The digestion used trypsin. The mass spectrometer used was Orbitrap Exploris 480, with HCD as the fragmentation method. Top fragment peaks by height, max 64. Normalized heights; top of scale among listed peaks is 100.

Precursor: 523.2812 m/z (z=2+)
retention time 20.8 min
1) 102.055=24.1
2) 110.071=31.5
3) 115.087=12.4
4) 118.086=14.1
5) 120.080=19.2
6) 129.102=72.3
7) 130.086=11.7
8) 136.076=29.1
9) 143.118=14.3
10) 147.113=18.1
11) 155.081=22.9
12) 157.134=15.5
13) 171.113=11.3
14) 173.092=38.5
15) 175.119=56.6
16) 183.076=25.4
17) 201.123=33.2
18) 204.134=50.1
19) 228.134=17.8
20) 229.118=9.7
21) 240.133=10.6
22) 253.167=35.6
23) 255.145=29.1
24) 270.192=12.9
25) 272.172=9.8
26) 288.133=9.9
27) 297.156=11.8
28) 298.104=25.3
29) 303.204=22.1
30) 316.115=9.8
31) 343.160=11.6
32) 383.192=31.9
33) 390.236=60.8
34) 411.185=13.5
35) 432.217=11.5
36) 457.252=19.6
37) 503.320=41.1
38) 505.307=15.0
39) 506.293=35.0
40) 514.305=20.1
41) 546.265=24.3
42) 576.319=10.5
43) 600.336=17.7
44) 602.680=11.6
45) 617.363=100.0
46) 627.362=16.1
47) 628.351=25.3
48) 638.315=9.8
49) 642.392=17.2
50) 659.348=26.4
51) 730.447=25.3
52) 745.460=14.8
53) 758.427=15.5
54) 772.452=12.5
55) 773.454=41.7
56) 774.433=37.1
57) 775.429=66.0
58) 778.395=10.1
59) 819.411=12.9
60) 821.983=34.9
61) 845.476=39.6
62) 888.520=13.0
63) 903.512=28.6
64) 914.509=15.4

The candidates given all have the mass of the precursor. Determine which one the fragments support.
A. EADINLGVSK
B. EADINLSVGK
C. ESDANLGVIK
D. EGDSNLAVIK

Result: B, EADINLSVGK.

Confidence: 99%
Matched peaks:
617.363 y6
129.102 y1-H2O
390.236 y4
204.134 y2
503.320 y5
845.476 y8
173.092 a2
183.076 b2-H2O
298.104 b3-H2O
730.447 y7
102.055 a1
303.204 y3
147.113 y1
600.336 y6-NH3
411.185 b4-H2O
130.086 y1-NH3
343.160 int(DIN)
316.115 b3
638.315 b6-H2O